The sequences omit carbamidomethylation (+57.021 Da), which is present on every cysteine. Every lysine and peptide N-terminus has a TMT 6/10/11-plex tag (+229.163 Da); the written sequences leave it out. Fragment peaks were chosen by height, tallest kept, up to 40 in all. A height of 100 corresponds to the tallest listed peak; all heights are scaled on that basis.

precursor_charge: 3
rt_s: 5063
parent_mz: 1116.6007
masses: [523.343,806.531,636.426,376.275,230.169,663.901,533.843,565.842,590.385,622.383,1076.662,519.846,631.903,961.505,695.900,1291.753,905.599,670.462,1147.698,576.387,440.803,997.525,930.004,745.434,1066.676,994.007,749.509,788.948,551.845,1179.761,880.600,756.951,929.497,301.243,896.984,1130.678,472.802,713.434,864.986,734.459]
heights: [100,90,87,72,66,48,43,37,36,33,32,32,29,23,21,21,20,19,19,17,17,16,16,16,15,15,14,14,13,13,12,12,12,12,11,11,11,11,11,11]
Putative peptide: M(+15.99)KPLWIM(+15.99)YSSEEAGSAGNVGIIFK
Estimated confidence: almost certain
Monoisotopic mass: 3346.7914 Da | Mass error: -3.3 ppm | Cleavages seen: 14 of 23 | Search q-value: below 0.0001 | Measured neutral mass: 3346.780 Da | Residues the ladder does not order: M1-K2, P3-L4, Y8-A13, G14-S15, G17-N18
Fragment annotation:
ion	m/z
y2	523.343
y5	806.531
y3	636.426
y1	376.275
tag ion	230.169
b5²⁺	565.842
b6²⁺	622.383
y8	1076.662
b7²⁺	695.900
y11	1291.753
y6	905.599
b2-CH4SO	670.462
y9	1147.698
b5-CH4SO	1066.676
y4	749.509
b6-CH4SO	1179.761
b4-CH4SO	880.600
b5	1130.678
b4²⁺	472.802
b2	734.459

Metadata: The sample material stems from Mus musculus. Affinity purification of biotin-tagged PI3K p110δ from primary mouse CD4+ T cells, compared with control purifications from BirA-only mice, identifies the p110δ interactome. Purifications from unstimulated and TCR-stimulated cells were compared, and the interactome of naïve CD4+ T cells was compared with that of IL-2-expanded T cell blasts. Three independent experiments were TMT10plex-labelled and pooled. The sample was digested using trypsin. The fragmentation method was HCD, and the measurements were made on Q Exactive Plus.